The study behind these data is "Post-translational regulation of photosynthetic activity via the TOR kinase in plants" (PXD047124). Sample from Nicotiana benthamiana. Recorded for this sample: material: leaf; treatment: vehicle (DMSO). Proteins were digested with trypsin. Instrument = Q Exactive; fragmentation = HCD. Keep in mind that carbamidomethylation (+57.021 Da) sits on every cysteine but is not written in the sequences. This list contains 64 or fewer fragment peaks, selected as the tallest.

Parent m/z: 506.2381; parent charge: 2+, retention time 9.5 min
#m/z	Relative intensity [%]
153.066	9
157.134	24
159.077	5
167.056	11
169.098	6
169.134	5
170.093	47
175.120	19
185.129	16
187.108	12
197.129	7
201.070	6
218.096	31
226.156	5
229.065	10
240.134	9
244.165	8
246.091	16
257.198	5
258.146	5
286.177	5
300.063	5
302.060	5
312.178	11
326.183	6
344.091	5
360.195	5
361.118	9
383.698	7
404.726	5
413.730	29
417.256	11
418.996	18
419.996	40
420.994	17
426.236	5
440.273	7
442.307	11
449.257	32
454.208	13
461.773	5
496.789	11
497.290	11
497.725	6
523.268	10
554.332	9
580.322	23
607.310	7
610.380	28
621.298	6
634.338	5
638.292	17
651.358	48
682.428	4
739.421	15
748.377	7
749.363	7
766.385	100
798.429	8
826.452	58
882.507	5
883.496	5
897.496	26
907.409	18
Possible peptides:
- NMDAYNRK	fairly confident, 95%
Formula: C41H66N14O14S
Calculated mass: 1010.4604 Da
Cleavages seen: 4 of 7
Order taken from the database: N1-M2, N6-K8
Assigned peaks: {"218.096": "a2", "229.065": "b2-NH3", "246.091": "b2", "326.183": "y5²⁺", "344.091": "b3-NH3", "361.118": "b3", "383.698": "y6²⁺", "417.256": "y3", "497.725": "precursor-NH3²⁺", "580.322": "y4", "634.338": "y5-NH3", "651.358": "y5", "748.377": "y6-H2O", "749.363": "y6-NH3", "766.385": "y6"}